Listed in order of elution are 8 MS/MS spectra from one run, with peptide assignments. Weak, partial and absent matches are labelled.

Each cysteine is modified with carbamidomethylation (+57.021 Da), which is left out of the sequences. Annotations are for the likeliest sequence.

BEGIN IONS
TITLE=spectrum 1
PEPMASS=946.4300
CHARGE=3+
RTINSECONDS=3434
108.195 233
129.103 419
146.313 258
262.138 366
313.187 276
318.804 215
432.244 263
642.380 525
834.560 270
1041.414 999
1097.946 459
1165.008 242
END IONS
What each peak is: 262.138 is y2 +DK, 432.244 is y4 +GI, 642.380 is y6 +PI, 1041.414 is b18++, 1097.946 is b19++ +I, 129.103 is y1-H2O
Top hit: MFDCRDVAFTVGEGEDHDIPIGIDK at M+1
Conf.: tentative, 60%
Observed mass: 2836.268 Da (M+1 peak)

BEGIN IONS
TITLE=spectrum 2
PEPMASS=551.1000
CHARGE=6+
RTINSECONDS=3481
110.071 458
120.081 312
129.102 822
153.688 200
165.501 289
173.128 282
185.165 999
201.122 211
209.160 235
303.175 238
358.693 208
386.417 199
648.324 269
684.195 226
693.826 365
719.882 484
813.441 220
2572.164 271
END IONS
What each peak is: 303.175 is y3 +AGR, 358.693 is y6++ +HYL, 813.441 is y7 +P, 693.826 is y12++, 110.071 is imm. H, 120.081 is imm. F
Top hit: SPN[+0.9840]EFKVYMGHGGKPWVSDFSHPHYLAGR
Conf.: doubtful, 35%
Other possibilities: SPNEFKVYMGHGGKPWVSDFSHPHYLAGR at M+1 (doubtful, 25%)
Deamidation and a 13C precursor both add about 1 Da.
Observed mass: 3300.556 Da

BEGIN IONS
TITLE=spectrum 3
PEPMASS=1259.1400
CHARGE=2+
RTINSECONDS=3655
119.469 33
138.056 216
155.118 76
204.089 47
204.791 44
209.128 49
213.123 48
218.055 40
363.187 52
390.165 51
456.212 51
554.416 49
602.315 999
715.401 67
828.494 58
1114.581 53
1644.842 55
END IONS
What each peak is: 602.315 is y5, 715.401 is y6 +L
Top hit: GEM[+15.9949]GLGAVPGRQAAFREGLEQAVR at M+2
Conf.: doubtful, 20%
Other possibilities: GEM[+15.9949]GLGAVPGRQ[+0.9840]AAFREGLEQAVR at M+1 (doubtful, 10%); GEM[+15.9949]GLGAVPGRQAAFREGLEQ[+0.9840]AVR at M+1 (doubtful, 10%)
Deamidation and a 13C precursor both add about 1 Da.
Observed mass: 2516.265 Da (M+2 peak)

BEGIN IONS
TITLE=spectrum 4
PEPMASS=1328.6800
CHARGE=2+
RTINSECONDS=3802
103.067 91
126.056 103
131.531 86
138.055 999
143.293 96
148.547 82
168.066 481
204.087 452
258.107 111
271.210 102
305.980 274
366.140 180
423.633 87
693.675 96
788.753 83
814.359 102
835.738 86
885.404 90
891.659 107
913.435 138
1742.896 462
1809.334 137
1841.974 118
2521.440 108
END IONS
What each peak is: 1742.896 is y16, 1841.974 is y17 +V, 814.359 is b7, 913.435 is b8 +V
Top hit: AQQETQQVPTEEVSLEVLLSNGQK at M+1
Conf.: tentative, 60%
Observed mass: 2655.345 Da (M+1 peak)

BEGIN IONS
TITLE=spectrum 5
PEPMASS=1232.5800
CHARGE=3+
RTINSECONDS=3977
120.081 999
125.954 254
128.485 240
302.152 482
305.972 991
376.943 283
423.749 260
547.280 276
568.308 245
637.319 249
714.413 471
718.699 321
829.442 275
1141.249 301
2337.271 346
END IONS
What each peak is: 714.413 is y7, 829.442 is y8 +D, 637.319 is y12++, 547.280 is b6, 302.152 is b3-H2O, 120.081 is imm. F
Top hit: ATFAGVQTEDWGQFMHICDIINTTQDGPKDAVK at M+2
Conf.: doubtful, 30%
Other possibilities: ATFAGVQTEDWGQFMHICDIIN[+0.9840]TTQDGPKDAVK at M+1 (doubtful, 15%); ATFAGVQTEDWGQ[+0.9840]FMHICDIINTTQDGPKDAVK at M+1 (doubtful, 5%); ATFAGVQ[+0.9840]TEDWGQFMHICDIINTTQDGPKDAVK at M+1 (doubtful, 5%)
Deamidation and a 13C precursor both add about 1 Da.
Observed mass: 3694.718 Da (M+2 peak)

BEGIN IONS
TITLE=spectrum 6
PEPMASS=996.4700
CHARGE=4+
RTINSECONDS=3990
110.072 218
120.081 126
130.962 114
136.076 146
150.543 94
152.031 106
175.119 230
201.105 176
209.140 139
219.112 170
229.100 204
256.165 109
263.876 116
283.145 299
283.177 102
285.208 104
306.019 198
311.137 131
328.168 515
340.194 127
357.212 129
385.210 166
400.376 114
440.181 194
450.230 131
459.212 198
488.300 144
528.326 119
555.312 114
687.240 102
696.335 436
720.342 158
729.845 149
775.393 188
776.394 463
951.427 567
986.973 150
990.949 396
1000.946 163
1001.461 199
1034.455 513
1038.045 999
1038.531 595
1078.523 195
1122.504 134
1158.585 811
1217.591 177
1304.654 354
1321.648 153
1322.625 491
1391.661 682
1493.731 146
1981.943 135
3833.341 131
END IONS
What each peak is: 175.119 is y1 +R, 488.300 is y4 +NAK, 1034.455 is y9, 1391.661 is y12 +PLF, 696.335 is y12++, 990.949 is y17++, 1001.461 is y26+++, 219.112 is b2 +AF, 1078.523 is b11, 951.427 is b18++, 1000.946 is b19++ +V, 201.105 is b2-H2O, 720.342 is b14-H2O++, 328.168 is int. VPM, 110.072 is imm. H, 120.081 is imm. F, 136.076 is imm. Y
Top hit: AFITHAGSHGVYESICNGVPMVMMPLFGDQMDNAKR at M+2
Conf.: fairly confident, 85%
Observed mass: 3981.851 Da (M+2 peak)

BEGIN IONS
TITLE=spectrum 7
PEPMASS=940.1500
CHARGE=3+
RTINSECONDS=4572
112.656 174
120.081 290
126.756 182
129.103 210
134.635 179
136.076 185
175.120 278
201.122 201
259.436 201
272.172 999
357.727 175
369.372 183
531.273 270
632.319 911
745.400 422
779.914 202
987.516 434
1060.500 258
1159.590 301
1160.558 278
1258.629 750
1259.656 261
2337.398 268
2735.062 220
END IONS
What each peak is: 175.120 is y1 +R, 272.172 is y2 +P, 531.273 is y4 +CV, 632.319 is y5 +T, 745.400 is y6 +L, 987.516 is y8 +EL, 1060.500 is b10, 1159.590 is b11 +V, 1258.629 is b12 +V, 201.122 is int. VT, 120.081 is imm. F
Top hit: GFGGVRIEEDVVVTDSGIELLTCVPR at M+1
Conf.: fairly confident, 90%
Observed mass: 2817.428 Da (M+1 peak)

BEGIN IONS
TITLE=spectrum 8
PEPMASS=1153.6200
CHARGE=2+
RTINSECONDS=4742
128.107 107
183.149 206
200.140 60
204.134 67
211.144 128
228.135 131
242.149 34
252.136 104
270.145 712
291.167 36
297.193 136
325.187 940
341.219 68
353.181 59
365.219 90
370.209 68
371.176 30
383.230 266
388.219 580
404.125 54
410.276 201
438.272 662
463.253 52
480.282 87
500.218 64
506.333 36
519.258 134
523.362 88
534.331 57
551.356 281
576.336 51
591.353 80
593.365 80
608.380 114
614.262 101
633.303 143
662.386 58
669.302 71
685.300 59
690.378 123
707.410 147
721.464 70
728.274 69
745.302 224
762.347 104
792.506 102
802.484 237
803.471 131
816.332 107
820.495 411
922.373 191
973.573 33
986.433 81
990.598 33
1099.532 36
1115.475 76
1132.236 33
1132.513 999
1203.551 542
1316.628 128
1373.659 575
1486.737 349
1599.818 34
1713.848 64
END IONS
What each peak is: none
Top hit: unassigned
Observed mass: 2305.225 Da

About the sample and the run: The analysed material came from Homo sapiens. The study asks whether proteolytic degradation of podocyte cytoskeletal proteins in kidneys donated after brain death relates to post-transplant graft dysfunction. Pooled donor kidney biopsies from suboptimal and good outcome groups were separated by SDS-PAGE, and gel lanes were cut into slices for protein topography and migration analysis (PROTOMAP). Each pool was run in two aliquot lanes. The sample: run type: fraction series; material: kidney cortex biopsy, pooled; fraction: gel slice 13. The protease used was trypsin. Instrument = Q Exactive HF.